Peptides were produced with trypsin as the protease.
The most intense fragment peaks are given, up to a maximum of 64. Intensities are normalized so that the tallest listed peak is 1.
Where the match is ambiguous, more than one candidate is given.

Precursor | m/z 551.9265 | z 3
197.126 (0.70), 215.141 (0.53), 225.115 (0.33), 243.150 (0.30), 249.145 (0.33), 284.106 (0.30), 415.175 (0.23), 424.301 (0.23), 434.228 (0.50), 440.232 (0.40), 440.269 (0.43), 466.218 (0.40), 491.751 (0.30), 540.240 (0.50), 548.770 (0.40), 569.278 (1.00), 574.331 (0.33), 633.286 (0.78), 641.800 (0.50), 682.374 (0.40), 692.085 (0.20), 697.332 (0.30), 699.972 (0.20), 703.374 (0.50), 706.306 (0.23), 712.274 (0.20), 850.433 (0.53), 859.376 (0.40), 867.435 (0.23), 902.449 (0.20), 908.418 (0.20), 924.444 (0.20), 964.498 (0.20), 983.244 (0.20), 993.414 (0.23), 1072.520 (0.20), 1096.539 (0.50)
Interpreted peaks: 215.141 -> a2 | 434.228 -> y8++ | 440.232 -> y4 | 540.240 -> b4-H2O | 548.770 -> y10++ | 569.278 -> y5 | 633.286 -> y11-NH3++ | 641.800 -> y11++ | 682.374 -> y6 | 850.433 -> y8-NH3 | 867.435 -> y8
Best match: ELEWNDNALEGAHR 90%
Mods: none; Theoretical neutral mass: 1652.7543 Da; Precursor error: +2.0 ppm; Share of listed intensity explained: 42%; Protein match: Leucine--tRNA ligase (leuS, Q9ZJ63); Residues: 608-621; Precursor neutral mass: 1652.758 Da; Order not shown by the fragments: E1-E3, N5-D6, N7-A8, G11-R14